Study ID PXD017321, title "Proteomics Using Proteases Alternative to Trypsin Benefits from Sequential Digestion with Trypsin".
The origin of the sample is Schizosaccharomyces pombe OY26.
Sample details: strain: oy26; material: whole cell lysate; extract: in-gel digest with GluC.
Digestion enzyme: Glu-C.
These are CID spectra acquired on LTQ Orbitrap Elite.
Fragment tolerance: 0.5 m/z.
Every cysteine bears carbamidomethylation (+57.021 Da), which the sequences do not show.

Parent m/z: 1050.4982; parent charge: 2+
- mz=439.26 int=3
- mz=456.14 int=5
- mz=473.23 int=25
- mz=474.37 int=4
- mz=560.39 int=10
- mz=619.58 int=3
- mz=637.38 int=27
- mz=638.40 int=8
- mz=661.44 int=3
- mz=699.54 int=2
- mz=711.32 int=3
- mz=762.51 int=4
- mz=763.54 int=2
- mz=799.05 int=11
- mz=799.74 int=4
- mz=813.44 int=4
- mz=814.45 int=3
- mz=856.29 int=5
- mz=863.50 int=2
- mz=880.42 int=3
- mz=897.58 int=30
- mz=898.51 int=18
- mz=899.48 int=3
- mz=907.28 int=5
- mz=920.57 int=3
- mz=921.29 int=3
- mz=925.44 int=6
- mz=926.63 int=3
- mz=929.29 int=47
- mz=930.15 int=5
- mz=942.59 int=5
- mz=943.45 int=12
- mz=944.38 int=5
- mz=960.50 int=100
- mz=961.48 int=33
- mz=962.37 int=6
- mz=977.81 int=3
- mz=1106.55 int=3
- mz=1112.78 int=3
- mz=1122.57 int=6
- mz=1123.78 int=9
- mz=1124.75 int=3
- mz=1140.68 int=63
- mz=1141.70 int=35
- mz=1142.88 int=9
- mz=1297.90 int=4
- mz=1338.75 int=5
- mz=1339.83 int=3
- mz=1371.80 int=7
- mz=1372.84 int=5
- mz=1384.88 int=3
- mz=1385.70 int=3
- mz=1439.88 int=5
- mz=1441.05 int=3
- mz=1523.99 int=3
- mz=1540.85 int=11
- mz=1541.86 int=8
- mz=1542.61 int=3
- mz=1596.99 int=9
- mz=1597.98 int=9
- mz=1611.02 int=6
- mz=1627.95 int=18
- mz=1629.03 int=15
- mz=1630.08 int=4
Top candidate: NEPYPKPQSVPTTTSPNNE - secure
PTMs: none
Precursor mass error: +0.5 ppm
Backbone bonds with an ion: 9 of 18
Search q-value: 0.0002
Protein: Vesicle-associated membrane protein-associated protein scs22 (scs22, Q10484)
Taxon: Schizosaccharomyces pombe
Stretches of unproven order: N1-E2, P3-Y4, P5-K6, P7-V10, P16-E19
Peak labels:
- mz=439.26 int=3 unknown
- mz=456.14 int=5 unknown
- mz=473.23 int=25 y4
- mz=474.37 int=4 y4+i
- mz=560.39 int=10 y5
- mz=619.58 int=3 unknown
- mz=637.38 int=27 unknown
- mz=638.40 int=8 unknown
- mz=661.44 int=3 y6
- mz=699.54 int=2 unknown
- mz=711.32 int=3 unknown
- mz=762.51 int=4 y7
- mz=763.54 int=2 y7+i
- mz=799.05 int=11 y15^2
- mz=799.74 int=4 unknown
- mz=813.44 int=4 unknown
- mz=814.45 int=3 unknown
- mz=856.29 int=5 unknown
- mz=863.50 int=2 y8
- mz=880.42 int=3 unknown
- mz=897.58 int=30 unknown
- mz=898.51 int=18 unknown
- mz=899.48 int=3 unknown
- mz=907.28 int=5 unknown
- mz=920.57 int=3 unknown
- mz=921.29 int=3 unknown
- mz=925.44 int=6 unknown
- mz=926.63 int=3 unknown
- mz=929.29 int=47 y17^2
- mz=930.15 int=5 unknown
- mz=942.59 int=5 y9-H2O
- mz=943.45 int=12 y9-NH3
- mz=944.38 int=5 y9-NH3+i
- mz=960.50 int=100 y9
- mz=961.48 int=33 y9+i
- mz=962.37 int=6 unknown
- mz=977.81 int=3 unknown
- mz=1106.55 int=3 unknown
- mz=1112.78 int=3 a10
- mz=1122.57 int=6 unknown
- mz=1123.78 int=9 b10-NH3
- mz=1124.75 int=3 b10-NH3+i
- mz=1140.68 int=63 b10
- mz=1141.70 int=35 b10+i
- mz=1142.88 int=9 unknown
- mz=1297.90 int=4 unknown
- mz=1338.75 int=5 b12
- mz=1339.83 int=3 b12+i
- mz=1371.80 int=7 y13
- mz=1372.84 int=5 y13+i
- mz=1384.88 int=3 unknown
- mz=1385.70 int=3 unknown
- mz=1439.88 int=5 b13
- mz=1441.05 int=3 b13+i
- mz=1523.99 int=3 b14-NH3
- mz=1540.85 int=11 b14
- mz=1541.86 int=8 b14+i
- mz=1542.61 int=3 unknown
- mz=1596.99 int=9 y15
- mz=1597.98 int=9 y15+i
- mz=1611.02 int=6 b15-NH3
- mz=1627.95 int=18 b15
- mz=1629.03 int=15 b15+i
- mz=1630.08 int=4 unknown